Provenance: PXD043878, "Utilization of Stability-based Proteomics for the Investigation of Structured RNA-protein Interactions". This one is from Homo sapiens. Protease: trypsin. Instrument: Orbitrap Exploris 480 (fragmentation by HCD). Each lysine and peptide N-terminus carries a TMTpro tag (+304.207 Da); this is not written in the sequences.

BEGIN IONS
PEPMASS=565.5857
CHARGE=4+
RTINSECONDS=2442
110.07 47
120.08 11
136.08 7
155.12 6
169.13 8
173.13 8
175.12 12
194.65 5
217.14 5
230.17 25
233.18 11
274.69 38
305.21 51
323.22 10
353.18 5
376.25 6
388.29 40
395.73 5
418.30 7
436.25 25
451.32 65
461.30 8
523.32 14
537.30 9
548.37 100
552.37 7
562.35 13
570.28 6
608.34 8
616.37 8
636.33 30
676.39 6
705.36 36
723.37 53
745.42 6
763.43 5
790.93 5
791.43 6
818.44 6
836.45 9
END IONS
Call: MQ[+0.9840]ASIEKGGSLPK
How sure: 98%
PTMs: deamidation on Q2 | Precursor error: +0.5 ppm | Intensity explained: 63% | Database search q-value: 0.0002 | Protein's organism: Homo sapiens | Neutral mass: 2258.314 Da
Peak assignments: 274.69 y2²⁺, 305.21 cleaved tag, 436.25 b1, 451.32 y1, 537.30 a2, 548.37 y2, 562.35 int. EK, 608.34 a3, 636.33 b3, 676.39 int. EKGG, 705.36 b4-H2O, 723.37 b4, 790.93 b10-H2O²⁺, 791.43 b10-H2O²⁺ isotope, 818.44 b5-H2O, 836.45 b5